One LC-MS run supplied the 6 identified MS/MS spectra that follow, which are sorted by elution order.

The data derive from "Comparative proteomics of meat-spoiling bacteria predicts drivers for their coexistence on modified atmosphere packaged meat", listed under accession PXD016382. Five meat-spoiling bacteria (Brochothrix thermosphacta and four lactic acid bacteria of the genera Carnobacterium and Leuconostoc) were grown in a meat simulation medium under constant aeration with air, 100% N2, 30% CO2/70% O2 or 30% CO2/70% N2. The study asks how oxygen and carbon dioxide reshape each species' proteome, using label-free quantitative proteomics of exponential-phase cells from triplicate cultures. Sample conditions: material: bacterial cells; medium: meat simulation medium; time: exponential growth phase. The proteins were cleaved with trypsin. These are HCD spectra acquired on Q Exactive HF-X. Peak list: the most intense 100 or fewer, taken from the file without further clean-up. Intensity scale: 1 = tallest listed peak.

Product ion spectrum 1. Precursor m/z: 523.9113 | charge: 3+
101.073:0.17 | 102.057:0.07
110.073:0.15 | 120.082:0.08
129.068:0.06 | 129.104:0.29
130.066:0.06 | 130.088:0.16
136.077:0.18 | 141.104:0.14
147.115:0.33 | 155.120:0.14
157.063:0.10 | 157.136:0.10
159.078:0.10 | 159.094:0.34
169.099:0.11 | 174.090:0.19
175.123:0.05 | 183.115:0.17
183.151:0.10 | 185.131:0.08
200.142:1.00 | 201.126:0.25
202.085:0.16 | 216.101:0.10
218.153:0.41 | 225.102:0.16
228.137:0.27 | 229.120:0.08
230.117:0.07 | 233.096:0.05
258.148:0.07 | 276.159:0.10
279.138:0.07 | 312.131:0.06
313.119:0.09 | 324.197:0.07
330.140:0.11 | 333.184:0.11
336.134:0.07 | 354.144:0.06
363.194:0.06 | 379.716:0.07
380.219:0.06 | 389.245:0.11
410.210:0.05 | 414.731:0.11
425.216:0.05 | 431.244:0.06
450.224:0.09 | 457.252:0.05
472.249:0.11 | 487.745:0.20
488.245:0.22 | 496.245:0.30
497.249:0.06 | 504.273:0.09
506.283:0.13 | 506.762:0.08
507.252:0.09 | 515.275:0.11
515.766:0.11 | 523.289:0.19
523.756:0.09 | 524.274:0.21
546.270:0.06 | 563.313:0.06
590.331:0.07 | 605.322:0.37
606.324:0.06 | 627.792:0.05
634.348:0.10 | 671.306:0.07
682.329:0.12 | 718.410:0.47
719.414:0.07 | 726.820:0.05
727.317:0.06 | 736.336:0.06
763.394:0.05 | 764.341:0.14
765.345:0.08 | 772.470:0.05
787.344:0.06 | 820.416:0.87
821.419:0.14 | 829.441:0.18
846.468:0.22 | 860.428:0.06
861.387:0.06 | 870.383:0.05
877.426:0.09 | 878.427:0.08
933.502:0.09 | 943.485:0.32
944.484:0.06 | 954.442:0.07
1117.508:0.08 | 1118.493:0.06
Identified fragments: 147.115 y1; 218.153 y2; 333.184 y3; 496.245 y4; 682.329 y5; 954.442 y8; 1117.508 y9; 627.792 y10++; 671.306 y11++; 229.120 b2; 787.344 b7; 129.104 y1-H2O; 130.088 y1-NH3; 200.142 y2-H2O; 726.820 y12-H2O++; 727.317 y12-NH3++; 870.383 b8-H2O; 201.126 a2; 336.134 ESH-H2O internal; 354.144 ESH internal; 102.057 imm. E; 110.073 imm. H; 136.077 imm. Y; 159.094 imm. W; 497.249 y4 isotope
Proposed peptides:
1. VESHYGNTWYDAK	99%
Probable co-eluting peptide: NIGEALSSEK (2+), giving 228.137 b2; 276.159 y2; 363.194 y3; 450.224 y4; 563.313 y5; 634.348 y6; 763.394 y7; 820.416 y8; 933.502 y9

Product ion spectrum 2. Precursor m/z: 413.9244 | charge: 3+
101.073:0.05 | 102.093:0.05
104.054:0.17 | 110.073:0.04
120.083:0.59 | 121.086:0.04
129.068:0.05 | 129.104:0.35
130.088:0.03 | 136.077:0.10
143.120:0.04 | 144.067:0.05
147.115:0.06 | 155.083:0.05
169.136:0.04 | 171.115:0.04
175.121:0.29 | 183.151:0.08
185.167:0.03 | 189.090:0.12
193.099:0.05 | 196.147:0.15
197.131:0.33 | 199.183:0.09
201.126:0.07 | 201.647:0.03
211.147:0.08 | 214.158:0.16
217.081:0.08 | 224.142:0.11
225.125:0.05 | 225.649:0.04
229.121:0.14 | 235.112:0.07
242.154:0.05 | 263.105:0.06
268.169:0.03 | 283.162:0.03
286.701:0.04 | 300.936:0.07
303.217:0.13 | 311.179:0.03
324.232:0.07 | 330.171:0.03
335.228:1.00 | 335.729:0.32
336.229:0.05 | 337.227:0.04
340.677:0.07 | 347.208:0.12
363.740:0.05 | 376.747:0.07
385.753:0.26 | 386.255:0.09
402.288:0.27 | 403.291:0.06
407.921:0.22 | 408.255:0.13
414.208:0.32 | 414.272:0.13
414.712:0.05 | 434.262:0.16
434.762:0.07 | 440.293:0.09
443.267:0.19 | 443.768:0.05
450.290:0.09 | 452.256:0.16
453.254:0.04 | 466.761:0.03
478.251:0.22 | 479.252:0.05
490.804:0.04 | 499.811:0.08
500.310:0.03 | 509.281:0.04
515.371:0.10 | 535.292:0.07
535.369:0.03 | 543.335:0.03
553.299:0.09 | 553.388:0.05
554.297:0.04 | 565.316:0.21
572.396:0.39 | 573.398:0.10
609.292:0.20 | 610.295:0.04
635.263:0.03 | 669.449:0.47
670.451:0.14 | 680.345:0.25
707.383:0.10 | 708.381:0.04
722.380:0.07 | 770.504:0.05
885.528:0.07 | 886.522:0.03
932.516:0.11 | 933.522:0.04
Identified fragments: 175.121 y1; 303.217 y2; 402.288 y3; 201.647 y3++; 515.371 y4; 572.396 y5; 286.701 y5++; 669.449 y6; 335.228 y6++; 770.504 y7; 385.753 y7++; 885.528 y8; 443.267 y8++; 499.811 y9++; 242.154 b2; 376.747 y7-H2O++; 434.262 y8-H2O++; 490.804 y9-H2O++; 224.142 b2-H2O; 225.125 b2-NH3; 337.227 b3-H2O; 452.256 b4-H2O; 707.383 b7-H2O; 101.073 a1; 214.158 a2; 407.921 precursor-H2O+++; 143.120 GI-CO internal; 155.083 PG internal; 171.115 GI internal; 201.126 ID-CO internal; 229.121 ID internal; 268.169 PGI internal; 330.171 IDT internal; 335.729 y6++ isotope; 336.229 y6++ 2nd isotope; 386.255 y7++ isotope; 403.291 y3 isotope; 408.255 precursor-H2O+++ isotope; 434.762 y8-H2O++ isotope; 443.768 y8++ isotope; 453.254 b4-H2O isotope; 500.310 y9++ isotope; 573.398 y5 isotope; 670.451 y6 isotope; 708.381 b7-H2O isotope
Proposed peptides:
1. QLIDTPGIVKR	99%

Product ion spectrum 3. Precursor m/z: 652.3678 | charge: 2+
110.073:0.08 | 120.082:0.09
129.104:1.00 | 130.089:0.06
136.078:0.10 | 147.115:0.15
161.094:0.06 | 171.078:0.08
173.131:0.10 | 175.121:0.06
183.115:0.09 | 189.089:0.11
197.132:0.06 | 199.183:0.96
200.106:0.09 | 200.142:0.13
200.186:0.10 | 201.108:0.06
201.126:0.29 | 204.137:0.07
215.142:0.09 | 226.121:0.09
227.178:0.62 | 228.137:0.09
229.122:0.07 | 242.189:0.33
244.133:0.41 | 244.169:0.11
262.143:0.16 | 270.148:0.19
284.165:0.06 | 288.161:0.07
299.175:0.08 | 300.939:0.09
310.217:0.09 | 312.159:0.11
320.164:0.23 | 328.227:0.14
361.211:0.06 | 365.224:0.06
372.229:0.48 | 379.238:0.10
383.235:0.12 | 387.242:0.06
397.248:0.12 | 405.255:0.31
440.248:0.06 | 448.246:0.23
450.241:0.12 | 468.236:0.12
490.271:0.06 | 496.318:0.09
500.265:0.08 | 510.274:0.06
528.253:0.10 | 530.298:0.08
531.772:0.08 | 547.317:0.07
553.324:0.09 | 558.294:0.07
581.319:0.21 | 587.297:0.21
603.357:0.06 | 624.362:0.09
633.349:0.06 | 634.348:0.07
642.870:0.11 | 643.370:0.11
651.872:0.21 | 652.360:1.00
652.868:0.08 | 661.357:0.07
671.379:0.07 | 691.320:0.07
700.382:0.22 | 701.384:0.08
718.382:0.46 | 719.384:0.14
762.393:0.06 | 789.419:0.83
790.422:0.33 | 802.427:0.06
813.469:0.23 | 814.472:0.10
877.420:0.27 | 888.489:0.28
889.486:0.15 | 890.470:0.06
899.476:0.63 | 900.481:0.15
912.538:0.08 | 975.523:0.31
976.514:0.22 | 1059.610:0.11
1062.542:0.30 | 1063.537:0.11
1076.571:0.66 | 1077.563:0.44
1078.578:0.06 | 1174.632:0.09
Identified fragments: 147.115 y1; 204.137 y2; 372.229 y4; 558.294 y6; 671.379 y7; 802.427 y8; 899.476 y9; 450.241 y9++; 1062.542 y10; 531.772 y10++; 242.189 b2; 405.255 b3; 633.349 b5; 129.104 y1-H2O; 130.089 y1-NH3; 387.242 b3-H2O; 226.121 PAG internal; 528.253 PMLAD internal; 136.078 imm. Y; 900.481 y9 isotope; 1063.537 y10 isotope
Proposed peptides:
1. IKYPMLADPAGK	99%
Probable co-eluting peptide: LLTSVAGNVSVDK (2+), giving 227.178 b2; 262.143 y2; 328.227 b3; 361.211 y3; 448.246 y4; 547.317 y5; 661.357 y6; 718.382 y7; 789.419 y8; 888.489 y9; 975.523 y10; 1076.571 y11

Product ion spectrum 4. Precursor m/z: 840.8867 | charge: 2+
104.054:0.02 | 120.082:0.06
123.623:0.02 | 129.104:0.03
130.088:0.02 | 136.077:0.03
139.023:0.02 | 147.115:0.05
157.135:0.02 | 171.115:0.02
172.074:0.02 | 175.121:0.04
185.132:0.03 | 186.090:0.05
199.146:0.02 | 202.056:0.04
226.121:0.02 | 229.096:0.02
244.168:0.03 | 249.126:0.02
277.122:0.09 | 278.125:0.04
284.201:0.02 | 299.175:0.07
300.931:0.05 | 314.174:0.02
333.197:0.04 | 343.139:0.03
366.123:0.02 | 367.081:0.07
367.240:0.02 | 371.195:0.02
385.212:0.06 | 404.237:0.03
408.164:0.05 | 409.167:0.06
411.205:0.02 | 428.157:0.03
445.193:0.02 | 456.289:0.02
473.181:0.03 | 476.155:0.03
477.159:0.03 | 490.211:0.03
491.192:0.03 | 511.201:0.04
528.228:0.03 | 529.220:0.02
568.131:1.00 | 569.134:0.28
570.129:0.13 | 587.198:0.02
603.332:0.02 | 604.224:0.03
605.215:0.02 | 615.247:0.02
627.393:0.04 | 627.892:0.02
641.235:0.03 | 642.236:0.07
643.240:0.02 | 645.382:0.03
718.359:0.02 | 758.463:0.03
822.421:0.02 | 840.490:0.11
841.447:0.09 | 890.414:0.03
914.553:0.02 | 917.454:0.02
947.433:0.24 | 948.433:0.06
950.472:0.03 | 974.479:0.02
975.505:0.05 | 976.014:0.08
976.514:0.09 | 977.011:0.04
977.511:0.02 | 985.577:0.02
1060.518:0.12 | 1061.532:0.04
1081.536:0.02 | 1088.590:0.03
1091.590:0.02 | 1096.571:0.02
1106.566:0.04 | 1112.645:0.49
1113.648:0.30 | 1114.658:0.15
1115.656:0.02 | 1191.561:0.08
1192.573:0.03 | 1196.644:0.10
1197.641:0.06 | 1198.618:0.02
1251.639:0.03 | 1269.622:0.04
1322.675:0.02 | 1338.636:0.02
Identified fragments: 147.115 y1; 333.197 y2; 404.237 y3; 603.332 y5; 718.359 y6; 890.414 y8; 947.433 y9; 1060.518 y10; 1191.561 y11; 1338.636 y12; 172.074 b2; 229.096 b3; 343.139 b4; 490.211 b5; 129.104 y1-H2O; 130.088 y1-NH3; 473.181 b5-NH3; 604.224 b6-NH3; 104.054 imm. M; 120.082 imm. F; 948.433 y9 isotope; 1192.573 y11 isotope
Proposed peptides:
1. NGGNFMIGGDDAQAWK	99%
Probable co-eluting peptide: ANLLYGVTMQEAGVSK (2+), giving 186.090 b2; 299.175 b3; 950.472 y9; 1106.566 y11; 1269.622 y12

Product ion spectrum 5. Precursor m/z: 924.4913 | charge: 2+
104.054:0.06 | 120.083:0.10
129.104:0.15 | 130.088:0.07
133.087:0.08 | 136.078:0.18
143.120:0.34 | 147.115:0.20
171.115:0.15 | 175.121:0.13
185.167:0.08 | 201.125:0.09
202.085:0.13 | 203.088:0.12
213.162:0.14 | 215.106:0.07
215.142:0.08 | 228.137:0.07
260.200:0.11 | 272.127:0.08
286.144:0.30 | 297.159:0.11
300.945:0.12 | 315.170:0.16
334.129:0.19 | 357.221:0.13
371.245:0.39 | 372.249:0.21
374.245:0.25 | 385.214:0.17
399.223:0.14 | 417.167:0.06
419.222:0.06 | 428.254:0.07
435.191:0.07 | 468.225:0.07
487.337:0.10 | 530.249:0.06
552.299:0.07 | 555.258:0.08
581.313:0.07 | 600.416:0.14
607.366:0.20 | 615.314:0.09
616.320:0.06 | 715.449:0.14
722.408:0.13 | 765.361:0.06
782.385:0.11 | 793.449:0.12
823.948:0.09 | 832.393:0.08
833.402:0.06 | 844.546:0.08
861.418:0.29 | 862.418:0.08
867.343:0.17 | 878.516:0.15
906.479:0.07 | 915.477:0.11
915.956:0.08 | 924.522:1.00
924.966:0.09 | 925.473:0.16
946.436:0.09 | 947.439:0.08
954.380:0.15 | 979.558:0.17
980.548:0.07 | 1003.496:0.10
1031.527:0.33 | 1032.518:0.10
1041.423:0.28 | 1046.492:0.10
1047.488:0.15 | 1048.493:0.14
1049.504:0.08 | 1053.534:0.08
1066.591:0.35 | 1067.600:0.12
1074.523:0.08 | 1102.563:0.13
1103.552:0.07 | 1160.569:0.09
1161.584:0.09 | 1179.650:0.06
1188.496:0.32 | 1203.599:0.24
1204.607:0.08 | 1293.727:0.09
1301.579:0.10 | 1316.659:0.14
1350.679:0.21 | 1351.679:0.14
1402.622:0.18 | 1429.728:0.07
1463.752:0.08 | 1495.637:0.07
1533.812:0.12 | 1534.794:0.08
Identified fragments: 175.121 y1; 861.418 y8; 1031.527 y10; 1102.563 y11; 1350.679 y13; 1463.752 y14; 215.106 b2; 286.144 b3; 385.214 b4; 357.221 a4; 915.477 precursor-H2O++; 228.137 GIG internal; 120.083 imm. F; 862.418 y8 isotope; 1351.679 y13 isotope
Proposed peptides:
1. VDAVIFTAGIGENDAVTR	99%

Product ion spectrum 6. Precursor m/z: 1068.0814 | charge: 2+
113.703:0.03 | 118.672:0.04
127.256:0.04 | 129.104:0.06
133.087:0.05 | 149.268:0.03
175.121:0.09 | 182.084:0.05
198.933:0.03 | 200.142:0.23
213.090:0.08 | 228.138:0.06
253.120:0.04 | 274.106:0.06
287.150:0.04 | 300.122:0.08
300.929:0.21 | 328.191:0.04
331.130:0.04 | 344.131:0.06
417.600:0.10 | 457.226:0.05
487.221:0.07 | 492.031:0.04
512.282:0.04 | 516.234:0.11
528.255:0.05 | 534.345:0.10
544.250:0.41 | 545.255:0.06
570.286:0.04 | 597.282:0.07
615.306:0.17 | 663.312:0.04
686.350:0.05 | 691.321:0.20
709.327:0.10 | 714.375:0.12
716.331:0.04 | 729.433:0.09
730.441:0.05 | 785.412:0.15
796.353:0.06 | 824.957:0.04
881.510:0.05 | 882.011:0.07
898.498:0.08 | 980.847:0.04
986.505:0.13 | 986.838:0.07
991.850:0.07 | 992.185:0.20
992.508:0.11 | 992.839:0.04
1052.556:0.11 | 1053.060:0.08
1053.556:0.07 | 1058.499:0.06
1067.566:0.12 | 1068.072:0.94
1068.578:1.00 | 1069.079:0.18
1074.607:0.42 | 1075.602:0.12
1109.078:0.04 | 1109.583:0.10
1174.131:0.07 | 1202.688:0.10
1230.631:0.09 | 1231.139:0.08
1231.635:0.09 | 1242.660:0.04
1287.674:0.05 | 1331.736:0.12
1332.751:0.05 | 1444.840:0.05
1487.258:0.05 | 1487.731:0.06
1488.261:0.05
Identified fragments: 175.121 y1; 534.345 y4; 1074.607 y9; 1202.688 y10; 1331.736 y11; 1444.840 y12; 824.957 y14++; 881.510 y15++; 487.221 b4; 544.250 b5; 691.321 b6; 1068.072 precursor++; 331.130 TND internal; 545.255 b5 isotope; 882.011 y15++ isotope; 1068.578 precursor++ isotope; 1069.079 precursor++ 2nd isotope; 1075.602 y9 isotope
Proposed peptides:
1. (-17.03)-QFDLGFIEKPITNDFIVR	99%